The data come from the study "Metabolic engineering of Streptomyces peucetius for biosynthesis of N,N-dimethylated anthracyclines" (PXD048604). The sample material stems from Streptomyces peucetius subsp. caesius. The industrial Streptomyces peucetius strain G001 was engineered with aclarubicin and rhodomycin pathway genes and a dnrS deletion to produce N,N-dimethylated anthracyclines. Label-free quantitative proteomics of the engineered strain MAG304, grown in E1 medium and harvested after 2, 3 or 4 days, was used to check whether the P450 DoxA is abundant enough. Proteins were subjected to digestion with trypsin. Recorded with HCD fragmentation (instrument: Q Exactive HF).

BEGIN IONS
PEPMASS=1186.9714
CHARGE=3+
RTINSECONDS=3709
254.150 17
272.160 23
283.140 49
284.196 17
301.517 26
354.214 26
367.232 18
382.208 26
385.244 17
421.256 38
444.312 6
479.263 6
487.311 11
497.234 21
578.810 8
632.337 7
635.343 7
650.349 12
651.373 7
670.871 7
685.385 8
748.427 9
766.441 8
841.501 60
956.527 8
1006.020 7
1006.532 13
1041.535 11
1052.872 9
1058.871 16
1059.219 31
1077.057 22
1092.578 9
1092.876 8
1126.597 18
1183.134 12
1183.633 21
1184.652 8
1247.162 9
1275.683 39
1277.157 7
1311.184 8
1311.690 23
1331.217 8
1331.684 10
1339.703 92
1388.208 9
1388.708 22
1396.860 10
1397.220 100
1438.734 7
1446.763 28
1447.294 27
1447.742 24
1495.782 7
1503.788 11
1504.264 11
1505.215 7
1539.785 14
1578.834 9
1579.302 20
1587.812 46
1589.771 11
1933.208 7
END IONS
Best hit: LGLTPANVN(+0.98)GAGQIVAAGTAEQLAALAEDKPEGVRR (probable)
Modifications: deamidation on N9 | Theoretical neutral mass: 3557.8802 Da | Precursor error: +3.4 ppm | Intensity explained: 73% | Cleavages seen: 20 of 35 | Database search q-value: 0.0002 | Protein's organism: Streptomyces peucetius | Order not fixed by the main ion series: L1-L3, P5-A6, G18-A24, A27-E28, K30-E32, G33-R36
Peak identities:
| m/z | ion |
|---|---|
| 254.150 | internal GLT-H2O |
| 272.160 | internal GLT |
| 283.140 | internal PAN |
| 284.196 | b3 |
| 367.232 | b4-H2O |
| 382.208 | internal PANV |
| 385.244 | b4 |
| 421.256 | y7++ |
| 487.311 | y4 |
| 497.234 | internal PANVN(+0.98) |
| 578.810 | y10++ |
| 635.343 | y11++ |
| 650.349 | b7-NH3 |
| 670.871 | y12++ |
| 748.427 | b8-H2O |
| 766.441 | b8 |
| 841.501 | y7 |
| 956.527 | y8 |
| 1006.020 | y19++ |
| 1041.535 | y20++ |
| 1077.057 | y21++ |
| 1126.597 | y22++ |
| 1183.134 | y23++ |
| 1183.633 | y23++ iso1 |
| 1247.162 | y24++ |
| 1275.683 | y25++ |
| 1311.184 | y26++ |
| 1311.690 | y26++ iso1 |
| 1331.217 | y27-NH3++ |
| 1339.703 | y27++ |
| 1388.208 | y28-H2O++ |
| 1388.708 | y28-NH3++ |
| 1397.220 | y28++ |
| 1446.763 | y29++ |
| 1503.788 | y30++ |
| 1578.834 | y32-H2O++ |
| 1579.302 | y32-NH3++ |
| 1587.812 | y32++ |